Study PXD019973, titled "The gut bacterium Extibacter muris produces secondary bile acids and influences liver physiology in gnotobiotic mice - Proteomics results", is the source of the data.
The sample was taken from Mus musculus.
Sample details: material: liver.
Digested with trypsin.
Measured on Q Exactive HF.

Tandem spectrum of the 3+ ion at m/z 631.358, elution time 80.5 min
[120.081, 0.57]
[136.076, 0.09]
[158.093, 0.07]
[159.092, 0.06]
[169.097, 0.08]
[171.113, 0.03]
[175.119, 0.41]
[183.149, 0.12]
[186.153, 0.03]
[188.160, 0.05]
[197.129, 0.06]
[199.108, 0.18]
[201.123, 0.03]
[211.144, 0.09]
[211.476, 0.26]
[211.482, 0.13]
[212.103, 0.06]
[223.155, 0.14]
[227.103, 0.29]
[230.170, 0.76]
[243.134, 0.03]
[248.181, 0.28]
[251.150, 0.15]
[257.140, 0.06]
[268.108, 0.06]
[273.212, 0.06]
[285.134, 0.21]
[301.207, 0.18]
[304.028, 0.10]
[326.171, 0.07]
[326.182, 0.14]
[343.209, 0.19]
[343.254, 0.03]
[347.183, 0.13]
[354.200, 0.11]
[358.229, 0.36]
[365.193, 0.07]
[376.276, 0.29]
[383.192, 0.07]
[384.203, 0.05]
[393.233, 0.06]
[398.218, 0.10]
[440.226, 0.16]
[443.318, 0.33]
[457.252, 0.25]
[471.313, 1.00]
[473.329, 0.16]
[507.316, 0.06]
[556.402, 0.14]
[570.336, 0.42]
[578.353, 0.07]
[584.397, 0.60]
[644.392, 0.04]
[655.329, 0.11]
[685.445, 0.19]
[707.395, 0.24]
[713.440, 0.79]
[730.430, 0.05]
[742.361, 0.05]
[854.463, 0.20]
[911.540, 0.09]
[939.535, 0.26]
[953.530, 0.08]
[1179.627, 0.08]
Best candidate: [TMT6plex]-AGLLEPEVFHLNPAR
Conf.: 99%
Modifications: a TMT 6/10/11-plex tag on the N-terminus | Chemical formula: C84[13C]4H139N22[15N]O23 | Calculated mass: 1891.0519 Da | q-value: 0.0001 | Protein: Carnitine O-palmitoyltransferase 2, mitochondrial (Cpt2, P52825) | Protein's organism: Mus musculus | Observed mass: 1891.052 Da | Residues the ladder does not order: P6-E7, P13-A14
Ion assignments: {"Imm-F": 120.081, "y1-NH3": 158.093, "internal-PA": 169.097, "internal-GL": 171.113, "y1": 175.119, "internal-EP-CO": 199.108, "internal-NP": 212.103, "internal-HL-CO": 223.155, "internal-EP": 227.103, "whole tag": 230.170, "internal-LE": 243.134, "internal-HL": 251.150, "internal-FH-CO": 257.140, "a1": 273.212, "internal-FH": 285.134, "b1": 301.207, "internal-PEV": 326.171, "y3-NH3": 326.182, "y3": 343.209, "y6++": 354.200, "b2": 358.229, "internal-HLN": 365.193, "internal-VFH": 384.203, "internal-FHL": 398.218, "y4-NH3": 440.226, "a3": 443.318, "y4": 457.252, "b3": 471.313, "a4": 556.402, "y5": 570.336, "b4": 584.397, "a5": 685.445, "y6": 707.395, "b5": 713.440, "y7": 854.463, "a7": 911.540, "b7": 939.535, "y8": 953.530, "y10": 1179.627}